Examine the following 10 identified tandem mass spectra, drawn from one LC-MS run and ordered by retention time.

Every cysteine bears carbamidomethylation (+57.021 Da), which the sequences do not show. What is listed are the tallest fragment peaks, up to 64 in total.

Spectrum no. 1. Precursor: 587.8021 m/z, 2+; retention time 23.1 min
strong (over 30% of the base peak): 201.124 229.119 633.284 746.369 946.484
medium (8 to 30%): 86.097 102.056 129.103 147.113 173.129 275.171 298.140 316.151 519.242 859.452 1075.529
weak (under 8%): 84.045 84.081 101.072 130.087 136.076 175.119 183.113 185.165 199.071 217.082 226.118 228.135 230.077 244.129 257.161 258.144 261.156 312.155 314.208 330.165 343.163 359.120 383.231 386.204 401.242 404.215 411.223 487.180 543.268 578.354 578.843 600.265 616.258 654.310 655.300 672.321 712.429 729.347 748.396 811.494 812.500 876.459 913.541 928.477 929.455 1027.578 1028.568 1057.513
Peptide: VESLLNDEQK [0.99]
Error: +1.6 ppm
Organism: Photorhabdus laumondii
Neutral mass: 1173.590 Da
Fragment annotation: 84.045 imm(E-H2O) | 84.081 imm(K-NH3) | 86.097 imm(L/I) | 101.072 imm(Q) | 102.056 imm(E) | 129.103 y1-H2O | 130.087 y1-NH3 | 147.113 y1 | 199.071 internal ES-H2O | 201.124 a2 | 217.082 internal ES | 228.135 internal LN | 229.119 b2 | 230.077 internal ND | 257.161 y2-H2O | 258.144 y2-NH3 | 275.171 y2 | 298.140 b3-H2O | 312.155 internal ESL-H2O | 314.208 internal SLL | 316.151 b3 | 330.165 internal ESL | 343.163 internal LND | 359.120 internal NDE | 386.204 y3-H2O | 404.215 y3 | 411.223 b4-H2O | 487.180 internal NDEQ | 519.242 y4 | 616.258 y5-NH3 | 633.284 y5 | 729.347 y6-NH3 | 746.369 y6 | 859.452 y7 | 928.477 y8-H2O | 929.455 y8-NH3 | 946.484 y8 | 1057.513 y9-H2O | 1075.529 y9

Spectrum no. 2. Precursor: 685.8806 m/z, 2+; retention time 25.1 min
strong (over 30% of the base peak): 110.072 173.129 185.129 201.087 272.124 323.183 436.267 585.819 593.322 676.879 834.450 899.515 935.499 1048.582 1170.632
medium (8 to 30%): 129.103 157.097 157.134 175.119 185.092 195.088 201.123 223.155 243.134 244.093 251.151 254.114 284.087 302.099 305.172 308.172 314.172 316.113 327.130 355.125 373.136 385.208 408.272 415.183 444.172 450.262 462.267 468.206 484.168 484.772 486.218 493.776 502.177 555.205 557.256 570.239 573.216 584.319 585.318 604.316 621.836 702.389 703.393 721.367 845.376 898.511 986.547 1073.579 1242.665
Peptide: KGHLTLQMSSLR [0.99]
Error: -2.4 ppm
Organism: Photorhabdus laumondii
Neutral mass: 1369.747 Da
Fragment annotation: 110.072 imm(H) | 175.119 y1 | 305.172 b3-H2O | 308.172 internal GHL | 323.183 b3 | 408.272 a4 | 436.267 b4 | 462.267 y4 | 584.319 y10-H2O++ | 621.836 y11++ | 676.879 prec-H2O++ | 721.367 y6 | 834.450 y7 | 935.499 y8 | 1048.582 y9 | 1242.665 y11

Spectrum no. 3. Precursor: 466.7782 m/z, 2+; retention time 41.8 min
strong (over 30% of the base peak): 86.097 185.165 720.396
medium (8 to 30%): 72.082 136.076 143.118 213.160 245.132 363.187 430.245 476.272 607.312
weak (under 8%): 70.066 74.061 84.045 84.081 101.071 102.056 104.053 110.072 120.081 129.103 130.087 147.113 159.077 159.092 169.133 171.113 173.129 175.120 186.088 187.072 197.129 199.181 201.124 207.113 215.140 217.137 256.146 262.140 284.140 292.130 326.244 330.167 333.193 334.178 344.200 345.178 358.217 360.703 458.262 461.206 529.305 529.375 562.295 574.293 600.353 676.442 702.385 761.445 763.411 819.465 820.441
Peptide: LVIMLTDK [0.99]
Error: +0.7 ppm
Organism: Photorhabdus laumondii
Neutral mass: 931.542 Da
Fragment annotation: 72.082 imm(V) | 74.061 imm(T) | 84.081 imm(K-NH3) | 86.097 imm(L/I) | 104.053 imm(M) | 129.103 y1-H2O | 130.087 y1-NH3 | 147.113 y1 | 185.165 a2 | 197.129 internal LT-H2O | 213.160 b2 | 215.140 internal LT | 217.137 internal IM-CO | 245.132 internal IM | 262.140 y2 | 326.244 b3 | 330.167 internal LTD | 344.200 internal VIM | 345.178 y3-H2O | 358.217 internal IML | 360.703 y6++ | 363.187 y3 | 458.262 prec-NH3++ | 461.206 internal MLTD | 476.272 y4 | 607.312 y5 | 702.385 y6-H2O | 720.396 y6 | 819.465 y7
Probable second peptide in the scan: LGYAVPWK (2+), giving 171.113 b2 | 333.193 y2 | 334.178 b3 | 430.245 y3 | 600.353 y5 | 763.411 y6 | 820.441 y7

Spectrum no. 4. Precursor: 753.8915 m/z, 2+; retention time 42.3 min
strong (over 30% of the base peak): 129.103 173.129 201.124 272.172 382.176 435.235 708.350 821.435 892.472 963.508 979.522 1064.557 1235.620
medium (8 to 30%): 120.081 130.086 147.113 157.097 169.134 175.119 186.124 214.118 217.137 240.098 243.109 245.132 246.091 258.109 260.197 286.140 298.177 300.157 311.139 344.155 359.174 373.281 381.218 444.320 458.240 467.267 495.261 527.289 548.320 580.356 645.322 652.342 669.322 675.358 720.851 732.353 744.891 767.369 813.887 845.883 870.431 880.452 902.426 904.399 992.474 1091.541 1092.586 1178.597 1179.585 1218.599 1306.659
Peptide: SLAGNTAAICIYPR [0.99]
Error: +1.6 ppm
Organism: Photorhabdus laumondii
Neutral mass: 1505.768 Da
Fragment annotation: 173.129 a2 | 175.119 y1 | 201.124 b2 | 243.109 internal AGN | 272.172 y2 | 344.155 internal AGNT | 435.235 y3 | 458.240 internal AICI | 548.320 y4 | 645.322 y12-NH3++ | 669.322 b8-NH3 | 708.350 y5 | 744.891 prec-H2O++ | 821.435 y6 | 892.472 y7 | 963.508 y8 | 1064.557 y9 | 1178.597 y10 | 1179.585 y10 M+1 | 1235.620 b12 | 1306.659 y12

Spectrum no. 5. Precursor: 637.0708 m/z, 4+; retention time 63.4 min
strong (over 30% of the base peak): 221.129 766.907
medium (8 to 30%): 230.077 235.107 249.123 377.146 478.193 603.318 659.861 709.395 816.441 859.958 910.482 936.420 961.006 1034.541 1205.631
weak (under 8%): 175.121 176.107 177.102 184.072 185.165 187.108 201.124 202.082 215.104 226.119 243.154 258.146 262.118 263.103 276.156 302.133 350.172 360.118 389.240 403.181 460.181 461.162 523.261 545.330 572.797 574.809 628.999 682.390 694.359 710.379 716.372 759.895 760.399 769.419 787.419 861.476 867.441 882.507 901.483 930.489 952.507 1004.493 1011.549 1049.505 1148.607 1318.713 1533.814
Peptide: TFNDFTTSVDVIGHELSHGVIEK [0.99]
Error: +1.8 ppm
Organism: Photorhabdus laumondii
Neutral mass: 2544.254 Da
Fragment annotation: 187.108 internal SV | 201.124 internal LS | 202.082 internal ND-CO | 215.104 internal VD | 221.129 a2 | 230.077 internal ND | 235.107 internal DF-CO | 249.123 b2 | 258.146 y2-H2O | 262.118 internal FN | 263.103 internal DF | 276.156 y2 | 302.133 internal SVD | 350.172 internal FTT | 377.146 internal FND | 389.240 y3 | 403.181 internal TSVD | 460.181 b4-H2O | 478.193 b4 | 545.330 y5 | 574.809 y10++ | 603.318 y11++ | 659.861 y12++ | 682.390 y6 | 709.395 y13++ | 766.907 y14++ | 769.419 y7 | 816.441 y15++ | 859.958 y16++ | 882.507 y8 | 901.483 y17-H2O++ | 910.482 y17++ | 961.006 y18++ | 1011.549 y9 | 1034.541 y19++ | 1148.607 y10 | 1205.631 y11 | 1318.713 y12

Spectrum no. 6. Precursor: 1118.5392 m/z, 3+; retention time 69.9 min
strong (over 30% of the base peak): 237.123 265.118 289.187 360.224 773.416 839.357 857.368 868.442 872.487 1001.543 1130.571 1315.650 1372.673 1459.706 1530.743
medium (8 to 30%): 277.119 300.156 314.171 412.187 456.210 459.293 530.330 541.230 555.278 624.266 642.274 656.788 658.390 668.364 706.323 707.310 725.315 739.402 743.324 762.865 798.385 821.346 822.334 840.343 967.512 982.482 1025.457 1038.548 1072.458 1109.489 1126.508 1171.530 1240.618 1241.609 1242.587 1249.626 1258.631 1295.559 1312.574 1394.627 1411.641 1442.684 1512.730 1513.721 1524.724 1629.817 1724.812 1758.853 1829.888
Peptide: TYFETTNPATGEVLAEVASGGQEEVDQAVAAAK [0.99]
Error: +0.3 ppm
Organism: Photorhabdus laumondii
Neutral mass: 3352.596 Da
Fragment annotation: 237.123 a2 | 265.118 b2 | 277.119 internal FE | 289.187 y3 | 300.156 internal AEV | 314.171 internal LAE | 360.224 y4 | 412.187 b3 | 456.210 internal PATGE | 459.293 y5 | 530.330 y6 | 541.230 b4 | 555.278 internal PATGEV | 624.266 b5-H2O | 642.274 b5 | 658.390 y7 | 725.315 b6-H2O | 743.324 b6 | 773.416 y8 | 839.357 b7-H2O | 840.343 b7-NH3 | 857.368 b7 | 872.487 y9 | 1025.457 b9 | 1109.489 b10-NH3 | 1126.508 b10 | 1130.571 y11 | 1240.618 y12-H2O | 1241.609 y12-NH3 | 1258.631 y12 | 1312.574 b12 | 1315.650 y13 | 1372.673 y14 | 1411.641 b13 | 1442.684 y15-NH3 | 1459.706 y15 | 1512.730 y16-H2O | 1513.721 y16-NH3 | 1524.724 b14 | 1530.743 y16 | 1629.817 y17 | 1724.812 b16 | 1758.853 y18 | 1829.888 y19

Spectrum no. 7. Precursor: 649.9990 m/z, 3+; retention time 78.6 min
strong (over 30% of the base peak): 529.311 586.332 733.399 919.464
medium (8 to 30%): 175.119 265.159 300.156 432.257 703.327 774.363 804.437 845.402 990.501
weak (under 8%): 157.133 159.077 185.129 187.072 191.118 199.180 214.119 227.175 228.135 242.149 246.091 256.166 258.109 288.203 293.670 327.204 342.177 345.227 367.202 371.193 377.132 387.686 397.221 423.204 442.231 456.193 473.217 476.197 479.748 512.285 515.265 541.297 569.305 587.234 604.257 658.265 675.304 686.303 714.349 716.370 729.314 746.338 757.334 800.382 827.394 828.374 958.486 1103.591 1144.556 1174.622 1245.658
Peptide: AGVNMMVAALADAFGPSGIR [0.99]
Error: +2.3 ppm
Organism: Photorhabdus laumondii
Neutral mass: 1946.975 Da
Fragment annotation: 157.133 internal AL-CO | 159.077 internal AD-CO | 175.119 y1 | 185.129 internal AL | 187.072 internal AD | 214.119 internal VN | 228.135 b3 | 242.149 internal VAA | 246.091 internal NM | 256.166 internal AAL | 258.109 internal ADA | 265.159 y5++ | 288.203 y2 | 293.670 y6++ | 300.156 internal LAD | 327.204 internal AALA | 342.177 b4 | 345.227 y3 | 367.202 y7++ | 371.193 internal ALAD | 377.132 internal NMM | 432.257 y4 | 456.193 b5-NH3 | 473.217 b5 | 476.197 internal VNMM | 512.285 y5-NH3 | 529.311 y5 | 569.305 y6-NH3 | 586.332 y6 | 587.234 b6-NH3 | 604.257 b6 | 686.303 b7-NH3 | 703.327 b7 | 716.370 y7-NH3 | 733.399 y7 | 757.334 b8-NH3 | 774.363 b8 | 804.437 y8 | 827.394 b9-H2O | 828.374 b9-NH3 | 845.402 b9 | 919.464 y9 | 958.486 b10 | 990.501 y10 | 1103.591 y11 | 1144.556 b12 | 1174.622 y12 | 1245.658 y13

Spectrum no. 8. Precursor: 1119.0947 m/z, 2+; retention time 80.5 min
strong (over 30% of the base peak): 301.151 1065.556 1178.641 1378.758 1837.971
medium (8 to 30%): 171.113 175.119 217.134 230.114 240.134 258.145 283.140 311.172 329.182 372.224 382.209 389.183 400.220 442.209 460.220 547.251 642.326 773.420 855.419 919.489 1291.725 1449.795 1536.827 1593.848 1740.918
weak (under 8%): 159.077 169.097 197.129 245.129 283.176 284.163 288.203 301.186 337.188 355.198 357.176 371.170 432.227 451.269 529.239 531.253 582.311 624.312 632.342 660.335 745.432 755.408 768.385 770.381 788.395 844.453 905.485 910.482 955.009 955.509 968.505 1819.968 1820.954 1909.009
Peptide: AVSAAPFGSASILPISWMYIR [0.99]
Error: +1.5 ppm
Organism: Photorhabdus laumondii
Neutral mass: 2236.175 Da
Fragment annotation: 159.077 internal SA | 169.097 internal AP | 171.113 b2 | 175.119 y1 | 217.134 internal PF-CO | 230.114 internal SAA | 240.134 b3-H2O | 245.129 internal PF | 258.145 b3 | 288.203 y2 | 301.186 a4 | 311.172 b4-H2O | 329.182 b4 | 372.224 a5 | 382.209 b5-H2O | 389.183 internal PFGS | 400.220 b5 | 451.269 y3 | 460.220 internal PFGSA | 547.251 internal PFGSAS | 582.311 y4 | 768.385 y5 | 770.381 b9-H2O | 788.395 b9 | 855.419 y6 | 910.482 y16-H2O++ | 919.489 y16++ | 955.009 y17++ | 955.509 y17++ M+1 | 968.505 y7 | 1065.556 y8 | 1178.641 y9 | 1291.725 y10 | 1378.758 y11 | 1449.795 y12 | 1536.827 y13 | 1593.848 y14 | 1740.918 y15 | 1819.968 y16-H2O | 1820.954 y16-NH3 | 1837.971 y16 | 1909.009 y17

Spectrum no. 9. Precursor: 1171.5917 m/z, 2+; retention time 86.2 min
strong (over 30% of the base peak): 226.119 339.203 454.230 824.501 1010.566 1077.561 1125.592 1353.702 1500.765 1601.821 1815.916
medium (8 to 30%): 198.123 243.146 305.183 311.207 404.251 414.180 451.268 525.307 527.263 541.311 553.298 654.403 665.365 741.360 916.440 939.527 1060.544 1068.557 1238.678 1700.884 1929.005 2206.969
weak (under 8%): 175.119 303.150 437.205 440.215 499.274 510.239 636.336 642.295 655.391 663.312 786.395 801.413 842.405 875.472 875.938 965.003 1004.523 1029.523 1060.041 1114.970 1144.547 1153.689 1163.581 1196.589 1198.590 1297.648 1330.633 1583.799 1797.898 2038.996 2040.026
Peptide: GMPQIDVTFDIDADGILHVSAK [0.99]
Error: +2.8 ppm
Organism: Photorhabdus laumondii
Neutral mass: 2341.169 Da
Fragment annotation: 198.123 internal PQ-CO | 226.119 internal PQ | 305.183 y3 | 339.203 internal PQI | 404.251 y4 | 414.180 b4 | 454.230 internal PQID | 499.274 a5 | 510.239 b5-NH3 | 527.263 b5 | 541.311 y5 | 553.298 internal PQIDV | 642.295 b6 | 741.360 b7 | 801.413 y15++ | 824.501 y8 | 842.405 b8 | 939.527 y9 | 965.003 y18++ | 1010.566 y10 | 1068.557 y20-H2O++ | 1077.561 y20++ | 1125.592 y11 | 1238.678 y12 | 1353.702 y13 | 1500.765 y14 | 1583.799 y15-H2O | 1601.821 y15 | 1700.884 y16 | 1797.898 y17-H2O | 1815.916 y17 | 1929.005 y18 | 2040.026 y19-NH3

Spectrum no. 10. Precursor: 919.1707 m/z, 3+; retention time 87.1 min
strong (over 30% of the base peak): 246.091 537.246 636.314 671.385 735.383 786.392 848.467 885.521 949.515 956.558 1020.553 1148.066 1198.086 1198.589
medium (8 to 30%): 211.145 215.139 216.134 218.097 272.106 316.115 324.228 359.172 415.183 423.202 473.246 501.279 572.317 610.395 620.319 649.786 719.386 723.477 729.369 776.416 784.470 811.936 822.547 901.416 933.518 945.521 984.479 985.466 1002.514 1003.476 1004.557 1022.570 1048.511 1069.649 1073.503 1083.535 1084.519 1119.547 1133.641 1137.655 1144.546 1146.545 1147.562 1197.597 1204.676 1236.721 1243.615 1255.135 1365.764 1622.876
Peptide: ASKPLLIVAEDVEGEALATLVVNTM[Oxidation]R [0.99]
Error: +2.4 ppm
Organism: Photorhabdus laumondii
Neutral mass: 2754.490 Da
Fragment annotation: 316.115 internal AED | 324.228 internal PLL | 415.183 internal VAED | 423.202 y3 | 473.246 y4-CH4SO | 537.246 y4 | 572.317 y5-CH4SO | 610.395 b6 | 636.314 y5 | 671.385 y6-CH4SO | 723.477 b7 | 735.383 y6 | 776.416 b15++ | 784.470 y7-CH4SO | 811.936 b16++ | 822.547 b8 | 848.467 y7 | 885.521 y8-CH4SO | 945.521 b19-H2O++ | 949.515 y8 | 956.558 y9-CH4SO | 1020.553 y9 | 1069.649 y10-CH4SO | 1133.641 y10 | 1137.655 b11 | 1204.676 y11 | 1236.721 b12 | 1365.764 b13 | 1622.876 b16

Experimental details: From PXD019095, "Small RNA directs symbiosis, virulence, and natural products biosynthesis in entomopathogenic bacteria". Sample source (organism): Photorhabdus laumondii. Cell pellets lysed in deoxycholate buffer, reduced with TCEP, alkylated with chloroacetamide, trypsin digested, desalted on C18 spin columns; nanoLC C18 30 min gradient on Q Exactive Plus, label-free quantification. The digestion used trypsin.